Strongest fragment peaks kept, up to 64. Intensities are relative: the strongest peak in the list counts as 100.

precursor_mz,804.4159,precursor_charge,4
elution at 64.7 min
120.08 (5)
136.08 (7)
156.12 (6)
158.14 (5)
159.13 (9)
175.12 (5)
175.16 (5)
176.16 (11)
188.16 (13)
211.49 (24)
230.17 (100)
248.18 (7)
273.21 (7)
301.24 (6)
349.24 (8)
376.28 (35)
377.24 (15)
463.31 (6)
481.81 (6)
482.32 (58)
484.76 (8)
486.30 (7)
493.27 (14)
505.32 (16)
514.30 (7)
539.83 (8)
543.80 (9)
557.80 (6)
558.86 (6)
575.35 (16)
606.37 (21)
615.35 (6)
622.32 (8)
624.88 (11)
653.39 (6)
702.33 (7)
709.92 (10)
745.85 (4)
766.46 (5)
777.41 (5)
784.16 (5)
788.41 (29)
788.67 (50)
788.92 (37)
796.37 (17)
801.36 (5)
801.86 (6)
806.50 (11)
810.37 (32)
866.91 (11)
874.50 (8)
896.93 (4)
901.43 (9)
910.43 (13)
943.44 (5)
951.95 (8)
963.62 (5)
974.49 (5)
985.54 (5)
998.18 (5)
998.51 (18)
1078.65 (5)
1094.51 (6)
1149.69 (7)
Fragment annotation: y1 376.28; y2 505.32; y3 606.37; y4 963.62; y4^2 482.32; y5 1078.65; y5^2 539.83; y6 1149.69; y6^2 575.35; y7^2 624.88; b1 377.24; b2 514.30; b3 615.35; b6 985.54; b6^2 493.27; b7^2 557.80; b8^2 622.32; b9^2 702.33; b10^2 745.85; b11^2 810.37; b12^2 866.91; b13^2 910.43; b6-NH3^2 484.76; b11-H2O^2 801.36; b11-NH3^2 801.86; b13-H2O^2 901.43; a1 349.24; a2 486.30; parent-CH4SO^4 788.41; immonium F 120.08; whole tag 230.17; parent-CH4SO^4 M+1 788.67; parent-CH4SO^4 M+2 788.92
Best candidate: [+229.1629]-FHTVRDEEC[+57.0215]SELSM[+15.9949]VADK[+229.1629]TEK[+229.1629]
Reliability: almost certain
Other possibilities: nothing close
Modifications: a TMT 6/10/11-plex tag on the N-terminus, carbamidomethylation on C9, oxidation on M14, a TMT 6/10/11-plex tag on K18 and a TMT 6/10/11-plex tag on K21
Formula: C128[13C]12H227N32[15N]3O46S2
Precursor mass error: +2.8 ppm
Share of listed intensity explained: 70%
Bonds covered: 18 of 20
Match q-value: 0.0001
Measured neutral mass: 3213.634 Da
Order not fixed by the main ion series: V4-D6

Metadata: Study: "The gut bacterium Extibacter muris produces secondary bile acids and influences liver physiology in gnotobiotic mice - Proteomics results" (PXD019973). Origin (species): Mus musculus. The sample: material: liver. Enzymatic digestion was performed using trypsin. Measurements were performed with Q Exactive HF as the instrument.